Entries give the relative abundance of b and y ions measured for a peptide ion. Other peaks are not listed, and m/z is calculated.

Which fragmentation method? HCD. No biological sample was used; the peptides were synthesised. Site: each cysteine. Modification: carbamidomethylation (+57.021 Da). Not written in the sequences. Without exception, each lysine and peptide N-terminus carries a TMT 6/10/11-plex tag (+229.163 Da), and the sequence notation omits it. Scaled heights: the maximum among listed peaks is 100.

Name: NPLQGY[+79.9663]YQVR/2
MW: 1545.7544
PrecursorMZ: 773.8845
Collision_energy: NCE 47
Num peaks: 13
175.119 74 y1
274.187 15 y2
344.213 100 b1
402.246 8 y3
441.266 23 b2
554.350 22 b3
565.309 6 y4
682.409 14 b4
739.430 16 b5
808.339 1 y5
865.360 6 y6
982.460 3 b6
1203.556 4 y9

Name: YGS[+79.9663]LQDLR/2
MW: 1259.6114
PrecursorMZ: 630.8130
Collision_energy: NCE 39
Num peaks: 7
175.119 22 y1
288.203 100 y2
393.234 8 b1
403.230 3 y3
450.255 5 b2
644.373 2 y5
973.423 1 b6

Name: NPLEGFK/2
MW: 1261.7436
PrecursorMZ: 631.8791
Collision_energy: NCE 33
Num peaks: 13
344.213 100 b1
376.276 17 y1
441.266 5 b2
460.276 4 y6^2+
523.344 5 y2
554.350 9 b3
580.366 29 y3
683.393 14 b4
709.408 14 y4
740.414 3 b5
822.492 4 y5
887.482 3 b6
919.545 35 y6

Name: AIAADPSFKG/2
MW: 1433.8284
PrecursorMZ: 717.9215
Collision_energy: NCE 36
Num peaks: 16
301.207 55 b1
414.291 36 b2
433.297 15 y2
485.328 24 b3
556.366 13 b4
580.366 8 y3
667.398 4 y4
671.393 90 b5
680.405 6 b9^2+
764.450 100 y5
855.477 2 b7
879.477 6 y6
950.514 5 y7
1002.546 1 b8
1021.552 8 y8
1134.636 5 y9

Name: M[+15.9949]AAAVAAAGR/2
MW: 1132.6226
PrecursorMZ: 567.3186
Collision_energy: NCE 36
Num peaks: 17
175.119 37 y1
232.140 5 y2
303.178 6 y3
374.215 8 y4
377.206 13 b1
445.252 13 y5
448.243 5 b2
519.280 7 b3
544.320 16 y6
590.317 20 b4
615.357 30 y7
686.394 49 y8
689.385 21 b5
757.432 100 y9
760.422 17 b6
831.460 9 b7
959.518 3 b9

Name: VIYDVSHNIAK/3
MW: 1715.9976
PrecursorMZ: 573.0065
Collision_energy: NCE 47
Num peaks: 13
329.239 61 b1
376.276 38 y1
406.253 1 y5^2+
442.323 45 b2
447.313 58 y2
522.290 1 b7^2+
560.397 20 y3
605.386 16 b3
674.440 17 y4
720.413 100 b4
811.499 1 y5
819.481 14 b5
906.513 15 b6